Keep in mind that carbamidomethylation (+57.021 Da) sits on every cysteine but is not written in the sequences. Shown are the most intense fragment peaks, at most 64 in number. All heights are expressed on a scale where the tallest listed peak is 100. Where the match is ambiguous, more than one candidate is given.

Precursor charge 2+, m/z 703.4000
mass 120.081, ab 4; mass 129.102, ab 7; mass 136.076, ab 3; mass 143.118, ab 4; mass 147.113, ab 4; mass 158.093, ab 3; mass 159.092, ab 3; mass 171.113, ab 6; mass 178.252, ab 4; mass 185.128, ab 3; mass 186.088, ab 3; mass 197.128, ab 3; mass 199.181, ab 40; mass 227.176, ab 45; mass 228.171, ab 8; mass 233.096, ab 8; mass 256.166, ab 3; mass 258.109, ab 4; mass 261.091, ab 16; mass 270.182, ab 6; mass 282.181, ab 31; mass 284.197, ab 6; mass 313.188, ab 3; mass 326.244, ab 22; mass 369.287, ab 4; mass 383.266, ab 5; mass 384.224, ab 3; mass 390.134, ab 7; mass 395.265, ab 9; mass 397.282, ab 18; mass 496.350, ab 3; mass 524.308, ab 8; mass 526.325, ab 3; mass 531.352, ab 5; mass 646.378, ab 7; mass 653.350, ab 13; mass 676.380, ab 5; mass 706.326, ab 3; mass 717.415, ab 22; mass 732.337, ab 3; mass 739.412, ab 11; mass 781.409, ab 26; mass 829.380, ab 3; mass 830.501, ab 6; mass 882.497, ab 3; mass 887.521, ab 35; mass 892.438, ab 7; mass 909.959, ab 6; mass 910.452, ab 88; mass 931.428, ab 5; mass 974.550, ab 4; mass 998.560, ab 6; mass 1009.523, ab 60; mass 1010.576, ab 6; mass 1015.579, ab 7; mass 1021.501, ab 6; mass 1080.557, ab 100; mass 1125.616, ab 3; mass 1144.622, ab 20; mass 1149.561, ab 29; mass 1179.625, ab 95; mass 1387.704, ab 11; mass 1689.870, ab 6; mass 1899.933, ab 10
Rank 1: LIVAVEQEEIPR(+10.01) (confident)
PTMs: a heavy SILAC label on R12 | Chemical formula: C56[13C]6H106N12[15N]4O20 | Theoretical neutral mass: 1404.7852 Da | Error: +0.2 ppm | Matched intensity: 67% | Backbone bonds with an ion: 10 of 11 | Protein match: L-2-hydroxyglutarate dehydrogenase, mitochondrial (L2HGDH, Q9H9P8) | Protein positions: 137-148 | Protein's organism: Homo sapiens | Observed mass: 1404.785 Da | Order not fixed by the main ion series: none
Matched peaks: internal VA-CO 143.118, internal VA 171.113, y1 185.128, a2 199.181, b2 227.176, internal EQ 258.109, internal VAV 270.182, y2 282.181, internal IVA 284.197, b3 326.244, a4 369.287, internal IVAV 383.266, y3 395.265, b4 397.282, b5 496.350, y4 524.308, y5 653.350, y6 781.409, b8 882.497, y7-H2O 892.438, y7 910.452, y8 1009.523, y9 1080.557, y10 1179.625

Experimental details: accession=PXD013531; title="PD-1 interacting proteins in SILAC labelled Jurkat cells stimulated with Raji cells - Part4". Origin (species): Homo sapiens. Conditions of this sample: strain: Jurkat T cells with heavy-labelled Raji B cells; material: PD-1-OST affinity-purified complexes from cell lysate; extract: Strep-Tactin affinity purification. The digest was prepared with trypsin. Source instrument: Orbitrap Fusion Lumos. The peak lists were processed by MaxQuant, which moves fragments of known charge to their 1+ m/z.